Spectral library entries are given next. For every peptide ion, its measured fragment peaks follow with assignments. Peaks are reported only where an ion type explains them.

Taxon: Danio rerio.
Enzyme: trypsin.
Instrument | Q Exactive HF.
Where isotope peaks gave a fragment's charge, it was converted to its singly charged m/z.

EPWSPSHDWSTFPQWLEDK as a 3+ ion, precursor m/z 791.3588
209.09	4	b2-H2O
262.14	8	y2
391.19	5	y3
395.17	12	b3-H2O
412.20	5	int PQW
482.20	4	b4-H2O
504.27	6	y4
623.26	4	int PSHDW
690.35	17	y5
801.38	8	y6-NH3
818.40	7	y6
915.46	100	y7
918.36	5	b8-H2O
1104.45	13	b9-H2O
1163.56	8	y9
1250.60	10	y10
1292.54	7	b11-H2O
1959.90	5	y16
Match probability: 99%